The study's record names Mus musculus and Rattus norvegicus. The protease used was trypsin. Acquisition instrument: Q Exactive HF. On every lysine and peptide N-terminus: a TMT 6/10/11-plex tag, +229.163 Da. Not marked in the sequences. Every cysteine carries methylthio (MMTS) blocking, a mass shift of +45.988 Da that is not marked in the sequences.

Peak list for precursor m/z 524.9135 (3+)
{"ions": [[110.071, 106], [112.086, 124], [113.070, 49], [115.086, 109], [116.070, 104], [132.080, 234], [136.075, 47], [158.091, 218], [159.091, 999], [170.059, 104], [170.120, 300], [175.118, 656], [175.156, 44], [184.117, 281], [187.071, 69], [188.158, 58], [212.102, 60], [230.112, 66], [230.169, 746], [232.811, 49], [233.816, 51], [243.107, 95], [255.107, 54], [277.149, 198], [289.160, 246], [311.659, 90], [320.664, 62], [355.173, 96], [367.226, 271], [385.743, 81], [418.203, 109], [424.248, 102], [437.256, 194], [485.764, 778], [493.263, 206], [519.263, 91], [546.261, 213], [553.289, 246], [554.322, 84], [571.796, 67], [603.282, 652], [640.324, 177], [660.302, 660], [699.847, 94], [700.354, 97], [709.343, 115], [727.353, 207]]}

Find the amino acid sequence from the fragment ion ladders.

The neutral mass is 1571.719 Da for the 3+ precursor at m/z 524.9135.

y series (read from the C-terminus; start 19.018, water plus a proton):
y1 175.118: +156.100 = R
y2 289.160: +114.042 = N
y3 418.203: +129.043 = E
y4 546.261: +128.058 = Q
y5 660.302: +114.041 = N
From the last y ion up to MH+: 912.42 = unidentified residues

b series | from N-terminus | start H+ (1.007):
b1 367.226: +366.219 = H with the terminal +229.16
b2 424.248: +57.022 = G
b3 553.289: +129.041 = E
b4 640.324: +87.035 = S
b5 727.353: +87.029 = S

Between the cleavages of b 727.353 and y 660.302, by the precursor mass: 186.08 = W

Sequence matched: HGESSWNQENR (theoretical mass 1571.728 Da).

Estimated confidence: 0.99
Peak assignments:
175.118 y1
289.160 y2
418.203 y3
546.261 y4
660.302 y5
367.226 b1
184.117 b1 2+
424.248 b2
553.289 b3
277.149 b3 2+
640.324 b4
320.664 b4 2+
727.353 b5
158.091 y1-NH3
311.659 b4-H2O 2+
709.343 b5-H2O
355.173 b5-H2O 2+
187.071 internal-GE
243.107 internal-NQ
110.071 H immonium
112.086 R-NH3 immonium
159.091 W immonium
230.169 cleaved tag